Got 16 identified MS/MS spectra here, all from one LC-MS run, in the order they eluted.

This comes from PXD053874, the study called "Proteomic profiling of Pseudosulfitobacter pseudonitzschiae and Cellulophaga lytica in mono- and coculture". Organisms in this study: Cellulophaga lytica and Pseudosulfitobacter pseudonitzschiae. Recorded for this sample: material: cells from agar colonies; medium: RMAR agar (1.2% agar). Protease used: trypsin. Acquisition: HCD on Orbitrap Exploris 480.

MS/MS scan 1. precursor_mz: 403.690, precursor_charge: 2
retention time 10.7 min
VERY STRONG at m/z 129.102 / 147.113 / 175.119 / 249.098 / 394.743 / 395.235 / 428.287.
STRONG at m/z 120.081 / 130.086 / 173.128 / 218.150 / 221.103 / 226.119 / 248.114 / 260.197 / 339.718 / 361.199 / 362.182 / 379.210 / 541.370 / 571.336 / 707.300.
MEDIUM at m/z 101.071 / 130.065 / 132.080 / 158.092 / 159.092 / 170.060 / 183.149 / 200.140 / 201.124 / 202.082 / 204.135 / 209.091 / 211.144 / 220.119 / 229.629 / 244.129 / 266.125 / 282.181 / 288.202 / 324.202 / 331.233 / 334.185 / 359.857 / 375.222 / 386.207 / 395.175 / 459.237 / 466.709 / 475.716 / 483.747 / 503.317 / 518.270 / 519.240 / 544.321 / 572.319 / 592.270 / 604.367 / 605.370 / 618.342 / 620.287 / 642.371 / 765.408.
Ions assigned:
* 129.102 = y1-18
* 130.086 = y1-17
* 147.113 = y1
* 159.092 = immonium W
* 204.135 = y2
* 395.175 = precursor-17^2
* 519.240 = y5
* 620.287 = y6
Leading candidate: WTAEDGK
ID confidence: 0.90
Lower-ranked matches: n/a
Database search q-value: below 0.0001 | Source protein: Zinc-dependent metalloprotease (Celly_0681, F0RBB3) | Protein positions: 594-600 | Residues whose order the peaks leave open: A3-D5
Probably mixed in: DKSNFDKDLK (3+, m/z 403.88): b2 244.129, y2 260.197, y3 375.222, y4 503.317, b5 592.270, y5 618.342, b6 707.300

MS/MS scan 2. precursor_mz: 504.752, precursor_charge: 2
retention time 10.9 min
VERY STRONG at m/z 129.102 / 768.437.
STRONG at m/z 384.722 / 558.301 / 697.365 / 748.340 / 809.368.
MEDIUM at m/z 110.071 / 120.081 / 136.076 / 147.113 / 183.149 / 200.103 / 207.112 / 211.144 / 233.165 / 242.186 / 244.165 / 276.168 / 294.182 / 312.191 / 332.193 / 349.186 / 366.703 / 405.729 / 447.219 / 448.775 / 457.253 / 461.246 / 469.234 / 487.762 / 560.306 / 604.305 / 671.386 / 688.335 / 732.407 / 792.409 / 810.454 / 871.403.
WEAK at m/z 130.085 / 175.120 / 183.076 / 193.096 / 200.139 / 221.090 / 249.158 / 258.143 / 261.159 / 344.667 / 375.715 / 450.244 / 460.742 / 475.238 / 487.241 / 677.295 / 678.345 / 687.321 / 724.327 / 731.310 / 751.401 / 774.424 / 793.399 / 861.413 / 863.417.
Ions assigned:
* 120.081 = immonium F
* 129.102 = y1-18
* 130.085 = y1-17
* 147.113 = y1
* 233.165 = a2
* 258.143 = y2-17
* 261.159 = b2
* 332.193 = b3
* 677.295 = y5
* 731.310 = y6-17
* 748.340 = y6
* 861.413 = y7
Leading candidate: FIANC[+71.0371]NQK
ID confidence: 0.90
Lower-ranked matches: n/a
Source protein: Methylcrotonoyl-CoA carboxylase (Celly_2700, F0RAF4) | Protein positions: 365-372

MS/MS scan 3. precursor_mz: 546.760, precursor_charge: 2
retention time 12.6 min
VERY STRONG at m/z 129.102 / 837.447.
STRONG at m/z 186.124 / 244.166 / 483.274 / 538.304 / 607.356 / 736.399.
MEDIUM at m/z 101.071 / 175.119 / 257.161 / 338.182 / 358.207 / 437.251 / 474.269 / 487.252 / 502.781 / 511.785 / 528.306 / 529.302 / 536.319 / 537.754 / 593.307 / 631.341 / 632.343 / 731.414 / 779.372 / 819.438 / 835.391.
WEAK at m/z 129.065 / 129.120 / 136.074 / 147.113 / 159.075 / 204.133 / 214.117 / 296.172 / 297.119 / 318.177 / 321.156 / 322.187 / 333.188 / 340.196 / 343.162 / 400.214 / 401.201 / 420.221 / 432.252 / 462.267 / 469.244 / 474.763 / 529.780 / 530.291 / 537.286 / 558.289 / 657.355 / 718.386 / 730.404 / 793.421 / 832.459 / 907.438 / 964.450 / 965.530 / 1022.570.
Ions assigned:
* 101.071 = a1
* 175.119 = y1
* 297.119 = b3-17
* 358.207 = y3-17
* 462.267 = y4
* 537.754 = precursor-18^2
* 593.307 = y5
* 779.372 = y7
* 907.438 = y8
* 964.450 = y9
Leading candidate: QGQGEMSLSR
ID confidence: 0.90
Lower-ranked matches: n/a
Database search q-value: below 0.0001 | Source protein: Peptidoglycan-binding lysin domain protein (Celly_0224, F0RH21) | Protein positions: 382-391 | Residues whose order the peaks leave open: G4-E5, S7-S9

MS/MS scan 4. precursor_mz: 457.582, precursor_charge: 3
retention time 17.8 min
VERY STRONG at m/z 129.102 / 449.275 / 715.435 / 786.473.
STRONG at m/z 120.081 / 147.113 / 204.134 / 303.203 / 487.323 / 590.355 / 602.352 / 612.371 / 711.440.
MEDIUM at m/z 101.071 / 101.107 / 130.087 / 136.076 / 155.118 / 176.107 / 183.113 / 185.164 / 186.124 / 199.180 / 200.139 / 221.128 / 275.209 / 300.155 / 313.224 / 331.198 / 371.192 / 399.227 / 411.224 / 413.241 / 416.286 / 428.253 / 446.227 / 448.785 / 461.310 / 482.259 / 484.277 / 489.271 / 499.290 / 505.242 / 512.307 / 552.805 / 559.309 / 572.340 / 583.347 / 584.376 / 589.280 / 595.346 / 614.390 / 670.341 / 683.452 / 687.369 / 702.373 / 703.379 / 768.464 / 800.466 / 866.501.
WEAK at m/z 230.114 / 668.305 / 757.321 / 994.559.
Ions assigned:
* 101.071 = immonium Q
* 101.107 = immonium K
* 120.081 = immonium F
* 129.102 = y1-18
* 130.087 = y1-17
* 136.076 = immonium Y
* 147.113 = y1
* 221.128 = a2
* 275.209 = y2
* 461.310 = y4
* 489.271 = y8-17^2
* 505.242 = b4
* 552.805 = y9-18^2
* 572.340 = y5-18
* 590.355 = y5
* 668.305 = b5
* 866.501 = y7
* 994.559 = y8
Leading candidate: FTQQYIESVKK
ID confidence: 0.90
Lower-ranked matches: n/a
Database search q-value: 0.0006 | Source protein: Chromosomal replication initiator protein DnaA (dnaA, F0REP4) | Protein positions: 214-224 | Residues whose order the peaks leave open: F1-Q3, S8-V9
Probably mixed in: GGIQLDPSK (2+, m/z 457.75): y3 331.198, y4 446.227, y5 559.309, y6 687.369

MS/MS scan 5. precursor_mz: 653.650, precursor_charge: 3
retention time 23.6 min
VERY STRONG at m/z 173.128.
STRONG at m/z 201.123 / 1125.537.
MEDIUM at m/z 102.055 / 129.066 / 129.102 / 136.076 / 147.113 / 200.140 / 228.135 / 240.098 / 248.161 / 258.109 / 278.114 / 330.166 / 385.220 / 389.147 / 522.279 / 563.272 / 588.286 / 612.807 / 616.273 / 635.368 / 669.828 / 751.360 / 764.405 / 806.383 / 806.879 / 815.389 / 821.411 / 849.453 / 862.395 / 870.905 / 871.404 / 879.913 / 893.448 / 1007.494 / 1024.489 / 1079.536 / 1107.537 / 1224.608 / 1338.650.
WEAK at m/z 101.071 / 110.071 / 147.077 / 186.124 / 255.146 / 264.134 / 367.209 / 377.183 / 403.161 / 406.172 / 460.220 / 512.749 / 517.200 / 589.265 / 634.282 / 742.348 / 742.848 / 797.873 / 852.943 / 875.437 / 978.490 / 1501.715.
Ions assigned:
* 101.071 = immonium Q
* 102.055 = immonium E
* 110.071 = immonium H
* 129.102 = y1-18
* 136.076 = immonium Y
* 147.113 = y1
* 173.128 = a2
* 201.123 = b2
* 240.098 = int(EQ-18)
* 248.161 = y2
* 258.109 = int(EQ)
* 278.114 = int(YN)
* 330.166 = b3
* 367.209 = y3-18
* 377.183 = int(YNV)
* 385.220 = y3
* 406.172 = int(QYN)
* 512.749 = y8^2
* 522.279 = y4
* 563.272 = y9^2
* 612.807 = y10^2
* 635.368 = y5
* 669.828 = y11^2
* 742.348 = y12-18^2
* 742.848 = y12-17^2
* 751.360 = y12^2
* 764.405 = y6
* 806.383 = y13-18^2
* 806.879 = y13-17^2
* 815.389 = y13^2
* 870.905 = y14-18^2
* 871.404 = y14-17^2
* 875.437 = y7-18
* 879.913 = y14^2
* 893.448 = y7
* 1024.489 = y8
* 1125.537 = y9
* 1224.608 = y10
* 1338.650 = y11
* 1501.715 = y12
Leading candidate: SLEQYNVTMEEIHHTK
ID confidence: 0.99
Lower-ranked matches: n/a
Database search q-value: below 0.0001 | Source protein: 4-hydroxy-tetrahydrodipicolinate reductase (dapB, F0RH47) | Protein positions: 119-134 | Residues whose order the peaks leave open: S1-L2

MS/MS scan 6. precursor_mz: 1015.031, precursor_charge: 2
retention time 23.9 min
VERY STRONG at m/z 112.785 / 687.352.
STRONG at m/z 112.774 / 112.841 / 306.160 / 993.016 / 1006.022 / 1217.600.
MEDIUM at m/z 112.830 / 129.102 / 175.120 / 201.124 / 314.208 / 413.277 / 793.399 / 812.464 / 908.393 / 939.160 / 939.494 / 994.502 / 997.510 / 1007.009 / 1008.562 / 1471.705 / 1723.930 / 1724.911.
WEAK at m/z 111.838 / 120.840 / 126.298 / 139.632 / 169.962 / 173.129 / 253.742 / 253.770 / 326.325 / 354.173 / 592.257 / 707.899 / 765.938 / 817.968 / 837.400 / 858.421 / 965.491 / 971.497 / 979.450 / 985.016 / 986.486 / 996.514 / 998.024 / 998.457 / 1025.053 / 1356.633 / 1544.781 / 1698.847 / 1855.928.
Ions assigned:
* 173.129 = a2
* 175.120 = y1
* 201.124 = b2
* 306.160 = y2
* 314.208 = b3
* 413.277 = b4
* 687.352 = y13^2
* 812.464 = b7
* 908.393 = y9
* 1006.022 = precursor-18^2
* 1217.600 = y12
* 1471.705 = y14-17
Leading candidate: TVLVQDRPVLGGNASSEMR
ID confidence: 0.90
Lower-ranked matches: n/a
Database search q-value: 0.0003 | Source protein: Fumarate reductase/succinate dehydrogenase flavoprotein domain protein (Celly_1790, F0RBX9) | Protein positions: 86-104 | Residues whose order the peaks leave open: T1-V2, Q5-D6, P8-L10, G11-E17

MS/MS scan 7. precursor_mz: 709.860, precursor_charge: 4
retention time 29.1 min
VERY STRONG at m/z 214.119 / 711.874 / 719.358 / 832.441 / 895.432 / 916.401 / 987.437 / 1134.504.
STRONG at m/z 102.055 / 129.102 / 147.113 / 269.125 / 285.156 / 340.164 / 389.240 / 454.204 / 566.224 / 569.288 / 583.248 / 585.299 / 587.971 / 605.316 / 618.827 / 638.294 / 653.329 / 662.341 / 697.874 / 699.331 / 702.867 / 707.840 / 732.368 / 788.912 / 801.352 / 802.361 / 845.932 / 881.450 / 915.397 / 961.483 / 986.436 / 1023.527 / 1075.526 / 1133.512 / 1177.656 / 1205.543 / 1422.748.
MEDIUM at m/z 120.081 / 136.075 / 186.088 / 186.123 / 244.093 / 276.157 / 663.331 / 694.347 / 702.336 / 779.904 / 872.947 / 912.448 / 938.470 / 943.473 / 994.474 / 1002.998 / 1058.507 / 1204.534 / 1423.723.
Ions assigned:
* 102.055 = immonium E
* 120.081 = immonium F
* 129.102 = y1-18
* 136.075 = immonium Y
* 147.113 = y1
* 186.088 = int(NA)
* 244.093 = int(NE)
* 269.125 = int(PGN)
* 276.157 = y2
* 340.164 = int(PGNA)
* 389.240 = y3
* 454.204 = int(PGNAN)
* 569.288 = b9^2
* 583.248 = int(PGNANE)
* 585.299 = b5
* 587.971 = b16^3
* 605.316 = y5
* 618.827 = b10^2
* 653.329 = b11-18^2
* 662.341 = b11^2
* 699.331 = y13-17^2
* 702.336 = y6-17
* 702.867 = b12-18^2
* 707.840 = y13^2
* 711.874 = b12^2
* 719.358 = y6
* 732.368 = b6
* 779.904 = b14-18^2
* 788.912 = b14^2
* 832.441 = y7
* 845.932 = b15^2
* 872.947 = b16-17^2
* 881.450 = b16^2
* 895.432 = b7
* 938.470 = b17^2
* 943.473 = y8-18
* 961.483 = y8
* 994.474 = b18-17^2
* 1002.998 = b18^2
* 1023.527 = b8
* 1058.507 = y9-17
* 1075.526 = y9
* 1422.748 = b12
Leading candidate: ALREDFYKNVSVPGNANELNSELEK
ID confidence: 0.99
Lower-ranked matches: n/a
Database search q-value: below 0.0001 | Source protein: succinate dehydrogenase (Celly_1407, F0RHX0) | Protein positions: 561-585 | Residues whose order the peaks leave open: A1-D5, P13-G14, S21-E22
Probably mixed in: VNAFANYNFSDR (2+, m/z 709.33): b2 214.119, b3 285.156, y5 638.294, y6 801.352, y7 915.397, y8 986.436, y10 1204.534

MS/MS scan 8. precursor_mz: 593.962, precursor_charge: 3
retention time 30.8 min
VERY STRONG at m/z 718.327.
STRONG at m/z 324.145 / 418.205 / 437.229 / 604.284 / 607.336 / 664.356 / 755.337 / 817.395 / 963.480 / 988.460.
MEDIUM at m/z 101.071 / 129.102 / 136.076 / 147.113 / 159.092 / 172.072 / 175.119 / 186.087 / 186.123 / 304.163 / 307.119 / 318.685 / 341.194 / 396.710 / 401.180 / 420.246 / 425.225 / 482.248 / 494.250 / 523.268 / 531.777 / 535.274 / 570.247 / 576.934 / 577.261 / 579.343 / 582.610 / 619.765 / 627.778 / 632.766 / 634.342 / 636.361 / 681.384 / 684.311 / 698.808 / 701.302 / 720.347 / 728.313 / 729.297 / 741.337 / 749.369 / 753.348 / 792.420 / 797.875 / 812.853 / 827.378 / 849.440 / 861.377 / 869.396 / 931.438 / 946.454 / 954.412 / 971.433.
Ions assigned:
* 101.071 = immonium Q
* 159.092 = immonium W
* 172.072 = int(GN)
* 175.119 = y1
* 186.087 = int(GQ)
* 304.163 = y2
* 324.145 = b2
* 396.710 = b7^2
* 401.180 = y3-17
* 418.205 = y3
* 425.225 = b8^2
* 437.229 = b3
* 482.248 = b9^2
* 494.250 = b4
* 523.268 = b10-17^2
* 531.777 = b10^2
* 579.343 = a5
* 604.284 = y4
* 607.336 = b5
* 636.361 = a6
* 664.356 = b6
* 701.302 = y5-17
* 718.327 = y5
* 792.420 = b7
* 817.395 = y6
* 849.440 = b8
* 931.438 = y7
* 946.454 = b9-17
* 963.480 = b9
* 971.433 = y8-17
* 988.460 = y8
Leading candidate: WHLGLGQGNVNWNER
ID confidence: 0.99
Lower-ranked matches: n/a
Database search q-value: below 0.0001 | Source protein: Cerebroside-sulfatase (Celly_0426, F0R9D9) | Protein positions: 151-165 | Residues whose order the peaks leave open: W1-H2

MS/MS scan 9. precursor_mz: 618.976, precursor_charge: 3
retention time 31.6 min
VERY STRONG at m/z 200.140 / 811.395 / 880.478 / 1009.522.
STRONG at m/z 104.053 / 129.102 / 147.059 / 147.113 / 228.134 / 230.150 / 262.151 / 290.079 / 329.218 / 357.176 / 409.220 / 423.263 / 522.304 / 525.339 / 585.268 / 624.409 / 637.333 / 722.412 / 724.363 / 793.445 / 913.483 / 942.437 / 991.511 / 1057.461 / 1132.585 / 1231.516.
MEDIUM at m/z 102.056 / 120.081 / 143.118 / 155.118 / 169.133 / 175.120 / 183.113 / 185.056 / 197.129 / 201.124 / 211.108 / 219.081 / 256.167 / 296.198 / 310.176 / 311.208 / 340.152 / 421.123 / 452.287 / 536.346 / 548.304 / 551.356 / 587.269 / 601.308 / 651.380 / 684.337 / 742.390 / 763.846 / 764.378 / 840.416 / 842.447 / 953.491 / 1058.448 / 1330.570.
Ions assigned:
* 104.053 = immonium M
* 120.081 = immonium F
* 169.133 = int(VP-28)
* 175.120 = y1
* 197.129 = int(VP)
* 219.081 = int(MS)
* 230.150 = b2
* 262.151 = y2
* 290.079 = int(C[+71.0371]D)
* 296.198 = int(VPV)
* 311.208 = b3-18
* 329.218 = b3
* 409.220 = y3
* 421.123 = int(C[+71.0371]DM)
* 522.304 = y4
* 525.339 = b5
* 585.268 = int(PVVC[+71.0371]D)
* 624.409 = b6
* 637.333 = y5
* 724.363 = y6
* 811.395 = y7
* 913.483 = b8
* 942.437 = y8
* 1057.461 = y9
* 1231.516 = y10
* 1330.570 = y11
Leading candidate: TKVPVVC[+71.0371]DMSSDIFSR
ID confidence: 0.90
Lower-ranked matches: n/a
Source protein: Phosphoserine aminotransferase (serC, F0RCS5) | Protein positions: 160-175
Probably mixed in: NLESAADILYK (2+, m/z 618.83): y1 147.113, b2 228.134, y2 310.176, b3 357.176, y3 423.263, y4 536.346, y6 722.412, y7 793.445, y8 880.478, y9 1009.522

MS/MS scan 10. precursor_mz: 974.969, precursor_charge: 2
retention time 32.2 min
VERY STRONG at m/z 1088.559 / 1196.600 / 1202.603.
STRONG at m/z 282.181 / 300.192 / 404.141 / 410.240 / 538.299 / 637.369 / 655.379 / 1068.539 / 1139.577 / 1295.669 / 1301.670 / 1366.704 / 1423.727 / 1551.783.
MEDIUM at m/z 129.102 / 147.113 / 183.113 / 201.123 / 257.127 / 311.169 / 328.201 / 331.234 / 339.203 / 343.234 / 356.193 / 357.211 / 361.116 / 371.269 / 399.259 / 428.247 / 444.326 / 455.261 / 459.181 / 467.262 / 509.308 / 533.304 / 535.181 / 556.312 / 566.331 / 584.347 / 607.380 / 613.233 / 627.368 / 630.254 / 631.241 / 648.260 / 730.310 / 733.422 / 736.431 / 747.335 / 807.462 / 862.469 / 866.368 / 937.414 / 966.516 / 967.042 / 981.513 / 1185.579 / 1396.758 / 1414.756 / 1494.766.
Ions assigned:
* 311.169 = int(VNP)
* 361.116 = int(NDM)
* 404.141 = b4
* 533.304 = y5
* 535.181 = b5
* 630.254 = b6-18
* 631.241 = b6-17
* 648.260 = b6
* 730.310 = b7-17
* 733.422 = y7
* 747.335 = b7
* 862.469 = y8
* 1088.559 = y10
* 1185.579 = y11-17
* 1202.603 = y11
* 1301.670 = y12
* 1414.756 = y13
Leading candidate: SSNDMLVNPEESISGTIR
ID confidence: 0.90
Lower-ranked matches: n/a
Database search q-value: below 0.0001 | Source protein: Putative auto-transporter adhesin head GIN domain-containing protein (Celly_1980, F0RDA1) | Protein positions: 221-238 | Residues whose order the peaks leave open: S1-D4, P9-E10, S12-I13, S14-R18

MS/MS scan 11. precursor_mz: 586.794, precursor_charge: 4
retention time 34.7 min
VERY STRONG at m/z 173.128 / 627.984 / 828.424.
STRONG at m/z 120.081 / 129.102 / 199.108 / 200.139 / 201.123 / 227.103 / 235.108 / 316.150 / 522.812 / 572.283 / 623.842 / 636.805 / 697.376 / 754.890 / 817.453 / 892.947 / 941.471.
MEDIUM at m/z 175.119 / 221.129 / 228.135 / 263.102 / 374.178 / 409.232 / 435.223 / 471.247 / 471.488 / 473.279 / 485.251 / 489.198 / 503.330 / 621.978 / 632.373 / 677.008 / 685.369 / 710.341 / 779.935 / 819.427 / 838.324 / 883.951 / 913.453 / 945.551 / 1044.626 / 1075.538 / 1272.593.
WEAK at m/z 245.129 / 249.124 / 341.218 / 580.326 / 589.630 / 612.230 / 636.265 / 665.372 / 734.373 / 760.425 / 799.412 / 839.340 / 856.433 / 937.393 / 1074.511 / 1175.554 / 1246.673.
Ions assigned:
* 120.081 = immonium F
* 173.128 = a2
* 175.119 = y1
* 199.108 = int(PE-28)
* 200.139 = y3-17^2
* 201.123 = b2
* 227.103 = int(PE)
* 235.108 = int(FS)
* 245.129 = int(FP)
* 263.102 = int(DF)
* 316.150 = b3
* 409.232 = y7^2
* 473.279 = y8^2
* 489.198 = int(DFPE)
* 503.330 = y4
* 522.812 = y9^2
* 580.326 = y10^2
* 623.842 = y11^2
* 627.984 = y16^3
* 632.373 = y5
* 636.265 = int(PEFDF)
* 677.008 = y17^3
* 697.376 = y12^2
* 754.890 = y13^2
* 760.425 = y6
* 817.453 = y7
* 819.427 = y14-18^2
* 828.424 = y14^2
* 892.947 = y15^2
* 941.471 = y16^2
* 945.551 = y8
* 1044.626 = y9
* 1246.673 = y11
Leading candidate: SLDFPEFDFSDVKGQESIKR
ID confidence: 0.99
Lower-ranked matches: n/a
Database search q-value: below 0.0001 | Source protein: Mg chelatase, subunit ChlI (Celly_3015, F0RCV0) | Protein positions: 186-205 | Residues whose order the peaks leave open: S1-L2, S17-K19

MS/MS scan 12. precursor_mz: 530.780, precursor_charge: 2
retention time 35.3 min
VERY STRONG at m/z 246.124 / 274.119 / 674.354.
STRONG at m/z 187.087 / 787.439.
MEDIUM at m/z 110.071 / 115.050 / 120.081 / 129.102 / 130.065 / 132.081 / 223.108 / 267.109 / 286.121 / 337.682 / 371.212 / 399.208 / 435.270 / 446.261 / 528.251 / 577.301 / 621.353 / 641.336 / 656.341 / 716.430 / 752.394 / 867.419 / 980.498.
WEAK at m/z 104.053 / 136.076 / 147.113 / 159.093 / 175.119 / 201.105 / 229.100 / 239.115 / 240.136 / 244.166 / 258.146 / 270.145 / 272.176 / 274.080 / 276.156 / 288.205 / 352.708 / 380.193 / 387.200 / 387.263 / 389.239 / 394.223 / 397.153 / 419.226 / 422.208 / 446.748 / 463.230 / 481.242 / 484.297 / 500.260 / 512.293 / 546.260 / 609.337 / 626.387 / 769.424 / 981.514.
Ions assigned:
* 104.053 = immonium M
* 129.102 = y1-18
* 147.113 = y1
* 159.093 = immonium W
* 201.105 = int(PM-28)
* 229.100 = int(PM)
* 246.124 = a2
* 258.146 = y2-18
* 274.119 = b2
* 276.156 = y2
* 286.121 = int(PMG)
* 337.682 = y6^2
* 387.200 = b3
* 389.239 = y3
* 394.223 = y7^2
* 399.208 = int(LPMG)
* 446.261 = y4
* 528.251 = int(PMGLE)
* 577.301 = y5
* 656.341 = y6-18
* 674.354 = y6
* 769.424 = y7-18
* 787.439 = y7
Leading candidate: SWLPMGLEK
ID confidence: 0.99
Lower-ranked matches: n/a
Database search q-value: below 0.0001 | Source protein: Sortilin N-terminal domain-containing protein (Celly_2529, F0RIK2) | Protein positions: 128-136 | Residues whose order the peaks leave open: S1-W2

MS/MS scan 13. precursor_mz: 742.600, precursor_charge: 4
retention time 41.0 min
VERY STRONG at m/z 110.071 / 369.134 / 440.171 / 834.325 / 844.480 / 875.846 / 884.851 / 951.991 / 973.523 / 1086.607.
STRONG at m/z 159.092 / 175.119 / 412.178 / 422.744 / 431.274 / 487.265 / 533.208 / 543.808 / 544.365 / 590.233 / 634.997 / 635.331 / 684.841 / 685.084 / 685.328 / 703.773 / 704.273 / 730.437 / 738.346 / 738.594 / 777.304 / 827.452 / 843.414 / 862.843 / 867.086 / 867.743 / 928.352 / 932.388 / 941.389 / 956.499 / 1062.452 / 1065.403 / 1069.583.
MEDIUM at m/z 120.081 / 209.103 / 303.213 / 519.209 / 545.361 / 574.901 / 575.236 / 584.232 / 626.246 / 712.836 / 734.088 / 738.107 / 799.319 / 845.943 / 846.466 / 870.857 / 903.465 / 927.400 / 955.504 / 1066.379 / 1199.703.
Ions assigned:
* 110.071 = immonium H
* 120.081 = immonium F
* 159.092 = immonium W
* 175.119 = y1
* 209.103 = int(HA)
* 303.213 = y2
* 369.134 = b3
* 412.178 = a4
* 422.744 = y6^2
* 431.274 = y3
* 440.171 = b4
* 487.265 = y7^2
* 519.209 = b5-18
* 533.208 = b9^2
* 543.808 = y8^2
* 590.233 = b15^3
* 626.246 = int(PMMEH)
* 634.997 = y15^3
* 635.331 = y15^3 13C
* 703.773 = b12^2
* 704.273 = b12^2 13C
* 730.437 = y5
* 738.346 = precursor-17^4
* 738.594 = precursor-17^4 13C
* 777.304 = b13^2
* 827.452 = y6-17
* 834.325 = b14^2
* 843.414 = y20^3
* 844.480 = y6
* 845.943 = y13^2
* 867.086 = y21^3
* 875.846 = b15-18^2
* 884.851 = b15^2
* 903.465 = y14^2
* 928.352 = b8
* 932.388 = b16-18^2
* 941.389 = b16^2
* 951.991 = y15^2
* 955.504 = y7-18
* 956.499 = y7-17
* 973.523 = y7
* 1062.452 = b18^2
* 1065.403 = b9
* 1069.583 = y8-17
* 1086.607 = y8
* 1199.703 = y9
Leading candidate: C[+71.0371]GHAPMMEHPDEFNTILENWLQKR
ID confidence: 0.90
Lower-ranked matches: n/a
Source protein: Alpha/beta hydrolase fold protein (Celly_2013, F0RDS4) | Protein positions: 229-252

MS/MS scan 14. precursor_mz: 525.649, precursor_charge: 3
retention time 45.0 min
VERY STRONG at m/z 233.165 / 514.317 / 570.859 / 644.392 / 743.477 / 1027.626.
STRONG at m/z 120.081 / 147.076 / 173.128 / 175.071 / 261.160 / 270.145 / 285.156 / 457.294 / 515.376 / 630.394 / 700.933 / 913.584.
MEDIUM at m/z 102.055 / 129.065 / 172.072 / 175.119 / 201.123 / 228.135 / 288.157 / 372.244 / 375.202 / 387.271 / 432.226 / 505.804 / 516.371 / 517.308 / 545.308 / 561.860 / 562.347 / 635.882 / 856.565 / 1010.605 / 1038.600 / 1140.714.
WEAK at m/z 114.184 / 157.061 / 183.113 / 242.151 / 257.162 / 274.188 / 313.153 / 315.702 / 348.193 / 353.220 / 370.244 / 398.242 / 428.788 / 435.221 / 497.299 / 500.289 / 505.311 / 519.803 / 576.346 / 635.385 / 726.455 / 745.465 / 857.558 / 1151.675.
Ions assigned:
* 120.081 = immonium F
* 147.076 = a2
* 157.061 = b2-18
* 172.072 = int(NG)
* 173.128 = int(SI-28)
* 175.071 = b2
* 175.119 = y1
* 183.113 = int(SI-18)
* 201.123 = int(SI)
* 228.135 = int(IN)
* 233.165 = int(IF-28)
* 257.162 = y2-17
* 261.160 = int(IF)
* 270.145 = b3-18
* 274.188 = y2
* 285.156 = int(ING)
* 288.157 = b3
* 315.702 = y5^2
* 348.193 = int(SIF)
* 370.244 = y3-17
* 372.244 = y6^2
* 375.202 = int(FIN)
* 387.271 = y3
* 398.242 = int(INGI)
* 428.788 = y7^2
* 432.226 = int(FING)
* 435.221 = b4
* 457.294 = y8^2
* 505.311 = y9-18^2
* 505.804 = y9-17^2
* 514.317 = y9^2
* 515.376 = y4
* 561.860 = y10-18^2
* 562.347 = y10-17^2
* 570.859 = y10^2
* 630.394 = y5
* 635.385 = y11-18^2
* 635.882 = y11-17^2
* 644.392 = y11^2
* 700.933 = y12^2
* 726.455 = y6-17
* 743.477 = y6
* 856.565 = y7
* 913.584 = y8
* 1010.605 = y9-17
* 1027.626 = y9
* 1140.714 = y10
Leading candidate: SSIFINGILDKLVR
ID confidence: 0.99
Lower-ranked matches: n/a
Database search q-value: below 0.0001 | Source protein: NusB antitermination factor (Celly_0129, F0RG04) | Protein positions: 286-299 | Residues whose order the peaks leave open: none

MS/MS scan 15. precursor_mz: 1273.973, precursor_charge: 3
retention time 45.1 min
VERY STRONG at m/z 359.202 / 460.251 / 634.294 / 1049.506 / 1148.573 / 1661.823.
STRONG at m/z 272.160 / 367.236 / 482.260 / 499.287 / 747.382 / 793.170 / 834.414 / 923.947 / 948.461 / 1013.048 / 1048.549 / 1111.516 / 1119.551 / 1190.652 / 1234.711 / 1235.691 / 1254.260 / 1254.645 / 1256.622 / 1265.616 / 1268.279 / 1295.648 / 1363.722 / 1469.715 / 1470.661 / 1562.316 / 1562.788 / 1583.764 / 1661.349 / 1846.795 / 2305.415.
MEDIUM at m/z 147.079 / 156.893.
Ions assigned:
* 272.160 = b3
* 359.202 = y3
* 367.236 = b4-18
* 460.251 = y4
* 482.260 = b5-17
* 499.287 = b5
* 634.294 = y5
* 747.382 = y6
* 834.414 = y7
* 948.461 = y8
* 1049.506 = y9
* 1148.573 = y10
* 1295.648 = y11
Leading candidate: LASLNPTPNLDKIANEGIIFDNC[+71.0371]FVTNSIC[+71.0371]TPSR
ID confidence: 0.90
Lower-ranked matches: n/a
Source protein: Sulfatase (Celly_0444, F0R9F7) | Protein positions: 53-86

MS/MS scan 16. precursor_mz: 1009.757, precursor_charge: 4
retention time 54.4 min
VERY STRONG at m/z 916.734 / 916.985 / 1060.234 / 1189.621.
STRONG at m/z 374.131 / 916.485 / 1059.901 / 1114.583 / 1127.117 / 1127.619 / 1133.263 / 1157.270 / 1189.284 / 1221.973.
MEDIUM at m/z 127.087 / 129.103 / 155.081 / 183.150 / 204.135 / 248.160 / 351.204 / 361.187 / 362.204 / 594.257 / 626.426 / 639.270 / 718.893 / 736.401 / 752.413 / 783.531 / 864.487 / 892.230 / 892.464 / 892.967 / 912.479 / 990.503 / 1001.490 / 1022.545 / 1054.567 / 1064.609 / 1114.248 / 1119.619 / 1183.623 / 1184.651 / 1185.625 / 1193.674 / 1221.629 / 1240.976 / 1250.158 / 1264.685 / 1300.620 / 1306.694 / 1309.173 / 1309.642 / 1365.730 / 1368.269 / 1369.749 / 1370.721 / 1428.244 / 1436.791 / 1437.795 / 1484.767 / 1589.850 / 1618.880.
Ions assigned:
* 129.103 = y1-18
* 248.160 = y2
* 362.204 = y3
* 374.131 = b4
* 639.270 = b7
* 718.893 = y13^2
* 736.401 = y6
* 864.487 = y7
* 1059.901 = y28^3
* 1060.234 = y28^3 13C
* 1064.609 = y9
* 1114.248 = y29^3
* 1114.583 = y29^3 13C
* 1133.263 = y30^3
* 1189.284 = y32^3
* 1189.621 = y32^3 13C
* 1193.674 = y10
* 1221.629 = y33^3
* 1221.973 = y33^3 13C
* 1264.685 = y11
* 1300.620 = b24^2
* 1365.730 = y12
* 1370.721 = y24^2
* 1436.791 = y13
* 1437.795 = y13 13C
Leading candidate: DSNGPPAGYPINIELEGKDYNELIATAESIKNFINTK
ID confidence: 0.90
Lower-ranked matches: n/a
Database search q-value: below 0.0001 | Source protein: Acriflavin resistance protein (Celly_1678, F0RAU6) | Protein positions: 743-779 | Residues whose order the peaks leave open: D1-G4, P6-A7, P10-I13, E14-I24, S29-I30, N32-I34, T36-K37